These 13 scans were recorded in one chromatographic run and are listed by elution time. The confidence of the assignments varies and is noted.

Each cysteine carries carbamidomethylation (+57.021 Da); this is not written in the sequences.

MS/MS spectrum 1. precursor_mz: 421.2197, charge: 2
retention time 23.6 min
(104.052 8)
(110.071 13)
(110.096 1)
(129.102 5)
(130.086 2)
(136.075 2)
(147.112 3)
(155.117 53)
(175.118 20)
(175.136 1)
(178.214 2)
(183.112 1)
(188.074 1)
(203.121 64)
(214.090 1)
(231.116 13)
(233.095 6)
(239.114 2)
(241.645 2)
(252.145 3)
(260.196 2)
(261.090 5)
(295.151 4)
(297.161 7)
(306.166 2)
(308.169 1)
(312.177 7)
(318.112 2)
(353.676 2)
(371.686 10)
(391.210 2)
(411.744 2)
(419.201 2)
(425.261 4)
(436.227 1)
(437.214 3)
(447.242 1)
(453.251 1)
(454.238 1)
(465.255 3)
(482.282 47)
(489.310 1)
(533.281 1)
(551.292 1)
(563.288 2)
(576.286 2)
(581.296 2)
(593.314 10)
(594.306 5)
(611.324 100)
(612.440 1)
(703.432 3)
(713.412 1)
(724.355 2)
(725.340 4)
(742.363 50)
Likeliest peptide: VMEGLHR [0.99]
Explained intensity: 78%
Taxon: Homo sapiens
Peak annotations:
imm. M: 104.052
imm. H: 110.071
y1: 175.118
a2: 203.121
b2: 231.116
internal ME-CO: 233.095
y4++: 241.645
internal ME: 261.090
y2-NH3: 295.151
y5-H2O++: 297.161
y5++: 306.166
internal GLH: 308.169
y2: 312.177
internal MEG: 318.112
y6++: 371.686
y3: 425.261
internal EGLH: 437.214
y4-NH3: 465.255
y4: 482.282
y5-H2O: 593.314
y5: 611.324
y6-H2O: 724.355
y6-NH3: 725.340
y6: 742.363

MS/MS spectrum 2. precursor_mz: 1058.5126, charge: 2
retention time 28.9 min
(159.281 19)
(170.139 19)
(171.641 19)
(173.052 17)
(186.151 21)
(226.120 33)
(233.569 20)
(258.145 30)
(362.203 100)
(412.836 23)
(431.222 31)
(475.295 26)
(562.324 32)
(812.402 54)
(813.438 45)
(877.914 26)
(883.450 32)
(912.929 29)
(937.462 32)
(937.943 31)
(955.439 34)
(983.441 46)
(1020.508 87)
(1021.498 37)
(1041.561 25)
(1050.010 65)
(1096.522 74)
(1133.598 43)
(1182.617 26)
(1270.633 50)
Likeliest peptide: NKNECSLHIHASYSISQK [0.99]
Explained intensity: 70%
Taxon: Homo sapiens
Peak annotations:
b2-NH3: 226.120
y2-NH3: 258.145
y3: 362.203
y4: 475.295
y5: 562.324
y7: 812.402
b15++: 877.914
y8: 883.450
b16-NH3++: 912.929
y16++: 937.462
a8: 955.439
b8: 983.441
y9: 1020.508
precursor-NH3++: 1050.010
b9: 1096.522
y10: 1133.598
y11: 1270.633

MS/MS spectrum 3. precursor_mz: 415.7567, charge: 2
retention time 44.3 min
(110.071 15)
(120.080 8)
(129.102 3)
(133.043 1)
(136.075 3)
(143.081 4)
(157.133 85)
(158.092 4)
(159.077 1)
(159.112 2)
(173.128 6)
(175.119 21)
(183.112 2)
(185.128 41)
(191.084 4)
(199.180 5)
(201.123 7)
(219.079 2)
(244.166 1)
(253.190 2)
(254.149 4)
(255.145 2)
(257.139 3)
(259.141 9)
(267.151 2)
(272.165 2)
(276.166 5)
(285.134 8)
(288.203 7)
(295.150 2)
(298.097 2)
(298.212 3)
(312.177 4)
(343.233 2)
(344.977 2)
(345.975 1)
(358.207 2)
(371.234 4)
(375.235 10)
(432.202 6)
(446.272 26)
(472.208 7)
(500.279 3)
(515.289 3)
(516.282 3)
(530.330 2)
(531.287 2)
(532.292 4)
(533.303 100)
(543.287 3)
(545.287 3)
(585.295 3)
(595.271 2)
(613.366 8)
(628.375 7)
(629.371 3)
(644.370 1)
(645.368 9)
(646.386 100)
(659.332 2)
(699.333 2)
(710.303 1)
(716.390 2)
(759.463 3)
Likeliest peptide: ALLSAVTR [0.99]
Explained intensity: 74%
Peak annotations:
a2: 157.133
y1-NH3: 158.092
internal SA: 159.077
internal LS-CO: 173.128
y1: 175.119
internal LS-H2O: 183.112
b2: 185.128
internal LS: 201.123
y2-NH3: 259.141
y2: 276.166
b3: 298.212
y3-NH3: 358.207
y7-H2O++: 371.234
y3: 375.235
y4: 446.272
y5-H2O: 515.289
y5-NH3: 516.282
y5: 533.303
y6-H2O: 628.375
y6: 646.386
Another precursor seems to contribute: HFFINICHR (3+, m/z 415.21): b2 285.134, y2 312.177, b3 432.202, y3 472.208, b4 545.287, y4 585.295, b5 659.332, y5 699.333

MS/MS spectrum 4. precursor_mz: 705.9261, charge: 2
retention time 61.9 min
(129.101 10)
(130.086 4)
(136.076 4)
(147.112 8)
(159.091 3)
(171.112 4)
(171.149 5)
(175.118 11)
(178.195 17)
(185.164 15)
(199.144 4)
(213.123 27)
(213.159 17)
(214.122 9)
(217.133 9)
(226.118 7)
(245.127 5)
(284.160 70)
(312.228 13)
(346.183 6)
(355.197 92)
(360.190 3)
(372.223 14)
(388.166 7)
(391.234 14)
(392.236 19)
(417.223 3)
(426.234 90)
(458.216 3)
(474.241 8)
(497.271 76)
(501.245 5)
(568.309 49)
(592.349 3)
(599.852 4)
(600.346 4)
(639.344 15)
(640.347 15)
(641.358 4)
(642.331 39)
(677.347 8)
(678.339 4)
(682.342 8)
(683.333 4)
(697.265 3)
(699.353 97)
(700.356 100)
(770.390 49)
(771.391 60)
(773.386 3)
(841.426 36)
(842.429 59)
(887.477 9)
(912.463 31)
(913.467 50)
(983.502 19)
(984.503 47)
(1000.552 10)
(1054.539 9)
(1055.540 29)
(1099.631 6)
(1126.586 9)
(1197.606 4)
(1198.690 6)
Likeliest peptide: LVVVLCNLKPQK [0.90]
Explained intensity: 15%
Taxon: Homo sapiens
Peak annotations:
y1-H2O: 129.101
y1-NH3: 130.086
y1: 147.112
a2: 185.164
b2: 213.159
b3: 312.228
y3-NH3: 355.197
y3: 372.223
y10++: 599.852
y7: 887.477
y8: 1000.552
y9: 1099.631
y10: 1198.690

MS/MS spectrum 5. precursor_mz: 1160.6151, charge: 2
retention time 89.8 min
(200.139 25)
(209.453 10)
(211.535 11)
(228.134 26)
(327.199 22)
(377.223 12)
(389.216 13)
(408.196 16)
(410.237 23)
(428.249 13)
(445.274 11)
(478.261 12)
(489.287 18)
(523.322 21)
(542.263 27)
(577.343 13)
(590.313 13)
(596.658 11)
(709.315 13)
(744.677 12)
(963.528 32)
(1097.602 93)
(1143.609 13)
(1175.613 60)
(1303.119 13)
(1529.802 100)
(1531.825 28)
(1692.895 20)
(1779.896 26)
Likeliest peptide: NLVTISYPSGIPDGQLQAYRK [0.90]
Explained intensity: 49%
Taxon: Homo sapiens
Peak annotations:
a2: 200.139
b2: 228.134
b3: 327.199
b4-H2O: 410.237
b4: 428.249
b5-H2O: 523.322
y8: 963.528
y10: 1175.613
y14: 1529.802
y16: 1779.896

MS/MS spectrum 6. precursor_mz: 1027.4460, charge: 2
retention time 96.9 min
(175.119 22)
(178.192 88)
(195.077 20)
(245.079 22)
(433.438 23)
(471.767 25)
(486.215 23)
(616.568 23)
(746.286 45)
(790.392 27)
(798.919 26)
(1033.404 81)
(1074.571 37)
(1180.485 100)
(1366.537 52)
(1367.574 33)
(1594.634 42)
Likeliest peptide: LAQFNNWFTWCHNCR [0.90]
Explained intensity: 50%
Taxon: Homo sapiens
Peak annotations:
y1: 175.119
y5: 746.286
y7: 1033.404
y8: 1180.485
y9: 1366.537
y11: 1594.634

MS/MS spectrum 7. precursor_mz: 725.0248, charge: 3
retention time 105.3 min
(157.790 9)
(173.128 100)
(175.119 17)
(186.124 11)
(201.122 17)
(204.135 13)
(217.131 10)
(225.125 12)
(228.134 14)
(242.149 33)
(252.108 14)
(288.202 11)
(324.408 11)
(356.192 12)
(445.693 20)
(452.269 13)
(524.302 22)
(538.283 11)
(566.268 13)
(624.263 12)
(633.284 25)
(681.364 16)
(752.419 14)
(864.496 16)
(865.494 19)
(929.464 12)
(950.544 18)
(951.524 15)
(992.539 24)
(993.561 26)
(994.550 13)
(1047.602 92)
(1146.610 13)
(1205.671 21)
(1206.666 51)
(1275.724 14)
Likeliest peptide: SLDGM[+15.9949]ESYNLPFGMNIIKK [0.60]
Peak annotations:
a2: 173.128
b2: 201.122
y9++: 524.302
y16++: 929.464
y8: 950.544
y9: 1047.602

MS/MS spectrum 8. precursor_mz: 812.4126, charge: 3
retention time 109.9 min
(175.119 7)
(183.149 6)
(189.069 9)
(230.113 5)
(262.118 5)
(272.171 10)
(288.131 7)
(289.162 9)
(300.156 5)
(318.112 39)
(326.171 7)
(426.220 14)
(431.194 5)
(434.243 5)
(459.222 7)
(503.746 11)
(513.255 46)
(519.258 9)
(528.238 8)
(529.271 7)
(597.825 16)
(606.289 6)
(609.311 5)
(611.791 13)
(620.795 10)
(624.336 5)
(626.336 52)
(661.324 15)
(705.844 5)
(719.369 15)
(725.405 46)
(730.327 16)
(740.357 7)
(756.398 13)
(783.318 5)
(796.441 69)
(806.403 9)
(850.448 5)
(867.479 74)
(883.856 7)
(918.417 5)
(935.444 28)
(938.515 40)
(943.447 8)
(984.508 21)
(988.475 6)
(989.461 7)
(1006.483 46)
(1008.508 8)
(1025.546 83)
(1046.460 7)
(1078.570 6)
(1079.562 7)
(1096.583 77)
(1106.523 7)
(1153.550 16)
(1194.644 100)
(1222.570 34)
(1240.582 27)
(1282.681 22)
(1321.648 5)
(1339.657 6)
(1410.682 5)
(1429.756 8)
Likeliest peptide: KNFESLSEAFSVASAAAVLSHNR [0.99]
Explained intensity: 73%
Taxon: Homo sapiens
Peak annotations:
y1: 175.119
internal ASA: 230.113
internal NF: 262.118
y2: 289.162
y3: 426.220
y8++: 434.243
b8-H2O++: 459.222
b9++: 503.746
y4: 513.255
b4: 519.258
b5: 606.289
y5-NH3: 609.311
b11-H2O++: 611.791
b11++: 620.795
y5: 626.336
b12-H2O++: 661.324
b13++: 705.844
b6: 719.369
y6: 725.405
b14-H2O++: 740.357
y7: 796.441
b7: 806.403
y8-NH3: 850.448
y8: 867.479
b8-NH3: 918.417
b8: 935.444
y9: 938.515
b9-H2O: 988.475
b9-NH3: 989.461
b9: 1006.483
y10: 1025.546
y11-H2O: 1078.570
y11-NH3: 1079.562
y11: 1096.583
b10: 1153.550
b11-H2O: 1222.570
b11: 1240.582
y13: 1282.681
b12-H2O: 1321.648
b12: 1339.657
b13: 1410.682
y14: 1429.756
Another precursor seems to contribute: MGELPLDINIQEPR (2+, m/z 812.92): b2 189.069, y2 272.171, b3 318.112, b4 431.194, y4 529.271, y6 756.398, y8 984.508, y10 1194.644

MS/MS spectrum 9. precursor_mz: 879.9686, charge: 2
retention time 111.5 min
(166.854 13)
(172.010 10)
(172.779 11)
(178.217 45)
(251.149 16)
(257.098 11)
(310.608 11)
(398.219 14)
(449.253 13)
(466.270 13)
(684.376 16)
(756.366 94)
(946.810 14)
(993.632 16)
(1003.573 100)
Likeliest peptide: [-17.0265]-QYRPLDPLVPMPPPR [0.60]
Peak annotations:
y4-NH3: 449.253
y4: 466.270
b6: 756.366
y9: 1003.573

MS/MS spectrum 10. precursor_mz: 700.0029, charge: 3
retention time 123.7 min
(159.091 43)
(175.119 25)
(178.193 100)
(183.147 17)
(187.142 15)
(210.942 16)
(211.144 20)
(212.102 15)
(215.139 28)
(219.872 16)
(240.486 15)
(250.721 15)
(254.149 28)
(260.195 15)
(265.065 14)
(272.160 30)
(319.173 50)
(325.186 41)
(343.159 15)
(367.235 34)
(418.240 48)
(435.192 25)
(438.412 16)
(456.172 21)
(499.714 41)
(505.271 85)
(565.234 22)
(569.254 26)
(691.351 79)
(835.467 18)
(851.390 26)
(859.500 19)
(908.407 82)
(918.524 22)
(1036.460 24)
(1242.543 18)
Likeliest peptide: GLTLLFASGDSGAGCWSVSGR [0.90]
Explained intensity: 49%
Taxon: Homo sapiens
Peak annotations:
imm. W: 159.091
y1: 175.119
internal LT: 215.139
b3-H2O: 254.149
b3: 272.160
y3: 319.173
b4-H2O: 367.235
y4: 418.240
y5: 505.271
y6: 691.351
y8: 908.407
y10: 1036.460

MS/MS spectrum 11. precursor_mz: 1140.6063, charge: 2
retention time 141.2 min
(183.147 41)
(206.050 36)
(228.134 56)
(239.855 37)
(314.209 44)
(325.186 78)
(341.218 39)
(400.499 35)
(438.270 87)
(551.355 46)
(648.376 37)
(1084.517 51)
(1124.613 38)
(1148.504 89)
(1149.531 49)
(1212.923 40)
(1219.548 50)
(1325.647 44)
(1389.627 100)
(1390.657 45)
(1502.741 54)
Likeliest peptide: LNLPINIIGLAPLCENM[+15.9949]PSGK [0.90]
Explained intensity: 62%
Taxon: Homo sapiens
Peak annotations:
b2: 228.134
internal NLP: 325.186
b3: 341.218
b4: 438.270
b5: 551.355
b6-NH3: 648.376
y10: 1148.504
y11: 1219.548
y13-CH4SO: 1325.647
y13: 1389.627
y14: 1502.741

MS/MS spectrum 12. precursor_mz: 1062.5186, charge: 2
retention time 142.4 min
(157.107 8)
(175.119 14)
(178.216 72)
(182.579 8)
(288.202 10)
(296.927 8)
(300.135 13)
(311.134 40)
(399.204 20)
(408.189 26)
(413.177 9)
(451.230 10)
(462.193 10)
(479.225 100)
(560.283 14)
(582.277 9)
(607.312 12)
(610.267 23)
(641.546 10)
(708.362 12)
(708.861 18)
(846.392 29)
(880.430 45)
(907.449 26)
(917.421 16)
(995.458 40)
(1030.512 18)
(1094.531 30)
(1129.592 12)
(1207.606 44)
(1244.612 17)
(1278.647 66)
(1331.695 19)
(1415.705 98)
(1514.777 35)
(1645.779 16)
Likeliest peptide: [-17.0265]-QAQPAMVHALVDCLGEFVR [0.99]
Explained intensity: 82%
Taxon: Homo sapiens
Peak annotations:
y1-H2O: 157.107
y1: 175.119
internal PAM: 300.135
b3: 311.134
internal PAMV: 399.204
b4: 408.189
a5: 451.230
b5-NH3: 462.193
b5: 479.225
y5: 607.312
b6: 610.267
y12++: 708.362
y12++ isotope: 708.861
b8: 846.392
y7: 880.430
y16++: 907.449
b9: 917.421
y8: 995.458
b10: 1030.512
y9: 1094.531
b11: 1129.592
y10: 1207.606
b12: 1244.612
y11: 1278.647
y12: 1415.705
y13: 1514.777

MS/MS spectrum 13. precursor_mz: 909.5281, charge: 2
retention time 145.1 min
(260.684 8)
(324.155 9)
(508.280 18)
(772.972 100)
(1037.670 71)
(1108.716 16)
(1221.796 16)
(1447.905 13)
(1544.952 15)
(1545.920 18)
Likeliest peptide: LCPPELAPAELLLLLR [0.90]
Explained intensity: 91%
Taxon: Homo sapiens
Peak annotations:
internal PPE: 324.155
internal PPELA: 508.280
y14++: 772.972
y9: 1037.670
y10: 1108.716
y11: 1221.796
y13: 1447.905
y14: 1544.952

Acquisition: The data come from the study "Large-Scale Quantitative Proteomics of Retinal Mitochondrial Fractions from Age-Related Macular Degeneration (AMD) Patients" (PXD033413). Origin (species): Homo sapiens. Conditions of this sample: material: retinal pigment epithelium, organelle-enriched fraction; clinical group: no AMD (Minnesota Grading System stage 1). Enzyme used for proteolysis: trypsin. Acquisition instrument: Orbitrap Fusion Lumos.